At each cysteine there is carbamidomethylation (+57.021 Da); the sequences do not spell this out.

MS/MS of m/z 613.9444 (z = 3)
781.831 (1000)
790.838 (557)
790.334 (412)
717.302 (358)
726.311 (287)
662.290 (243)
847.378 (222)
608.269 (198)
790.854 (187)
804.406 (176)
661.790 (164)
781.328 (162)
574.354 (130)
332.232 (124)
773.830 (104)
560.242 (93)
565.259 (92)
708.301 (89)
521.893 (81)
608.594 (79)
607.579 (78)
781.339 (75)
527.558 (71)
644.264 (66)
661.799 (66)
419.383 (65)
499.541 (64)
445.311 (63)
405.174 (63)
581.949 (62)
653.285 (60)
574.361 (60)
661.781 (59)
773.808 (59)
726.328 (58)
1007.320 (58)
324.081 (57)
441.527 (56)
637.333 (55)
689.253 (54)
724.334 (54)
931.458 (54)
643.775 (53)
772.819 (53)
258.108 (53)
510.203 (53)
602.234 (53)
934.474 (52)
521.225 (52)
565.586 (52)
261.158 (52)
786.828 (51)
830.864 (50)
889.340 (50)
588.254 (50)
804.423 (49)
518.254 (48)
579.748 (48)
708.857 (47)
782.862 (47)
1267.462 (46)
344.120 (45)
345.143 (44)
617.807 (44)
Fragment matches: 332.23 (y3); 445.31 (y4); 574.35 (y5); 804.41 (y7); 588.25 (y9²⁺); 661.79 (y10²⁺); 726.31 (y11²⁺); 790.33 (y12²⁺); 261.16 (b2); 518.25 (b4); 847.38 (b13²⁺); 579.75 (y9-NH3²⁺); 653.29 (y10-NH3²⁺); 717.30 (y11-H2O²⁺); 781.33 (y12-H2O²⁺); 781.83 (y12-NH3²⁺); 608.27 (parent-NH3³⁺); 258.11 (internal-QE); 405.17 (internal-QEF); 662.29 (y10²⁺+i); 790.84 (y12²⁺+i)
Plausible peptides: {"FLQEFY(+79.97)QDDELGKK": "99%"}
Mods: phosphorylation on Y6 | Elemental formula: C81H119N18O29P | Calculated monoisotopic mass: 1838.8128 Da | Intensity explained: 62% | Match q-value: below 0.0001 | From protein: DNA replication licensing factor MCM7 (MCM7, P33993) | Protein positions: 16-29 | Organism: Homo sapiens | Measured neutral mass: 1838.811 Da | Order not shown by the fragments: F1-L2, Y6-Q7, G12-K13

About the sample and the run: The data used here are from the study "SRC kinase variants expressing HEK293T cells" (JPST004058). Sample origin: Homo sapiens. Sample conditions: strain: HEK293T; material: cell lysate; extract: TiO2 phosphopeptide enrichment. Proteolysis: trypsin.